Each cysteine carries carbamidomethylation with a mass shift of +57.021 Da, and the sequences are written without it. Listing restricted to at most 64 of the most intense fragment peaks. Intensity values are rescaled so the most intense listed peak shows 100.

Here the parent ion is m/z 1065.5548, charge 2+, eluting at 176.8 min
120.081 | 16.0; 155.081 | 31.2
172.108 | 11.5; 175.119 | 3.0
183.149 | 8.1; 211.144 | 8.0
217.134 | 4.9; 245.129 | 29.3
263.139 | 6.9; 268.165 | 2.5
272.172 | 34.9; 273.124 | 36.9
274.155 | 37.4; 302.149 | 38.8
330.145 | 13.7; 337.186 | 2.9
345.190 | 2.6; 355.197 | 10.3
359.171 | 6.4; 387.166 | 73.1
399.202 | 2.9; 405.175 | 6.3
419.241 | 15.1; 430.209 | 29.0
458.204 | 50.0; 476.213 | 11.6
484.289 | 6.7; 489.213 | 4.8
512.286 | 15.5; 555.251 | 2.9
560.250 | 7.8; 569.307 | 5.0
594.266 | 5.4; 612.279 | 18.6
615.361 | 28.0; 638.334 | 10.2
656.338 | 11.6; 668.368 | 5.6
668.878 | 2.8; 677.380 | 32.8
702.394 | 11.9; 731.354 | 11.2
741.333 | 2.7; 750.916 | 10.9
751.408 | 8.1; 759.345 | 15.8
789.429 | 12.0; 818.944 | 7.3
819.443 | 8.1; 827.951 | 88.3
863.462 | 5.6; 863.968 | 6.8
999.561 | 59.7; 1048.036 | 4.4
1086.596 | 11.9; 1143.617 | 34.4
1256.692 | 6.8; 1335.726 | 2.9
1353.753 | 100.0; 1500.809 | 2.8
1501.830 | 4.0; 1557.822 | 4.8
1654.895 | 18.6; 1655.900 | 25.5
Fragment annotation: 120.081 Imm-F, 155.081 int. PG, 175.119 y1, 183.149 int. PL-CO, 211.144 int. PL, 217.134 int. FP-CO, 245.129 int. FP, 263.139 a2, 268.165 int. PLG, 272.172 y2, 273.124 b2-H2O, 302.149 int. PGF, 330.145 b3-H2O, 355.197 int. PLGS, 387.166 b4-H2O, 399.202 int. PGFP, 405.175 b4, 419.241 y3, 458.204 b5-H2O, 476.213 b5, 512.286 int. PGFPL, 555.251 b6-H2O, 569.307 int. PGFPLG, 612.279 b7-H2O, 615.361 y5, 677.380 y13^2, 702.394 y6, 750.916 y14^2, 759.345 b8-H2O, 789.429 y7, 818.944 y16-H2O^2, 819.443 y16-NH3^2, 827.951 y16^2, 863.462 y17^2, 863.968 y17^2+i, 999.561 y9, 1086.596 y10, 1143.617 y11, 1256.692 y12, 1353.753 y13, 1500.809 y14, 1654.895 y16, 1655.900 y16+i
First choice: (+42.01)-TFGGAPGFPLGSPLSSPVFPR (0.99)
Modifications: acetylation on the N-terminus | Molecular formula: C101H148N24O27 | Calculated mass: 2129.0946 Da | Explained intensity: 84% | Cleavages seen: 14 of 20 | Measured neutral mass: 2129.095 Da | Residues the ladder does not order: T1-G4, P6-G7, P13-L14, P17-V18

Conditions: Organism of origin: Homo sapiens. Protease: trypsin. Method used for fragmentation: HCD.